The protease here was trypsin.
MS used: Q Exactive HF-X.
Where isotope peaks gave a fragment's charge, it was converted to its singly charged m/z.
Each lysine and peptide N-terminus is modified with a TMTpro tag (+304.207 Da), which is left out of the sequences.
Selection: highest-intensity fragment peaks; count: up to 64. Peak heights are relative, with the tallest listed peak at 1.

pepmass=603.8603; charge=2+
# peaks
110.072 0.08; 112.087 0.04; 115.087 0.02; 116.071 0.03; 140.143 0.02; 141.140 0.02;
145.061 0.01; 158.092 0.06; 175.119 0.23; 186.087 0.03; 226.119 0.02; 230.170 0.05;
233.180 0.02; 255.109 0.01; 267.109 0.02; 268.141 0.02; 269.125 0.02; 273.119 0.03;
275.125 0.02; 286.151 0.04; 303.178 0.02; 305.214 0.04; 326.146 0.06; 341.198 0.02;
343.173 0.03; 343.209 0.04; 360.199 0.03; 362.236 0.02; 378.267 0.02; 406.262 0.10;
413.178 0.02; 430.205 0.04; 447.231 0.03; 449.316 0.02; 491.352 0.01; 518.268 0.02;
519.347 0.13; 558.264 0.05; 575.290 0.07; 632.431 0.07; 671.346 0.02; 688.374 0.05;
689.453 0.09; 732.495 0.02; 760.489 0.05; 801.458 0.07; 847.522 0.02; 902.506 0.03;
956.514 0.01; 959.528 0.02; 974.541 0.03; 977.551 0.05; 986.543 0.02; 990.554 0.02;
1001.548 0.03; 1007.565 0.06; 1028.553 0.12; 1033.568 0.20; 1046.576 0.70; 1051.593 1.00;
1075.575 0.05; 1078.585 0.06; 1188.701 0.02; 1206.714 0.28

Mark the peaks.
175.119 -> y1 +R; 303.178 -> y2 +Q; 360.199 -> y3 +G; 447.231 -> y4 +S; 518.268 -> y5 +A; 575.290 -> y6 +G; 688.374 -> y7 +I; 801.458 -> y8 +L; 406.262 -> b1 +T; 519.347 -> b2 +L; 632.431 -> b3 +I; 689.453 -> b4 +G; 760.489 -> b5 +A; 847.522 -> b6 +S; 158.092 -> y1-NH3; 286.151 -> y2-NH3; 343.173 -> y3-NH3; 430.205 -> y4-NH3; 558.264 -> y6-NH3; 671.346 -> y7-NH3; 378.267 -> a1; 491.352 -> a2; 732.495 -> a5; 1206.714 -> prec; 255.109 -> SGQ-H2O internal; 273.119 -> SGQ internal; 112.087 -> immonium R-NH3; 305.214 -> cleaved tag

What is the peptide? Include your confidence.
TLIGASGQR
Match confidence: almost certain, 99%

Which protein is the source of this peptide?
Complement C3 (C3, P01024), residues 536 to 544.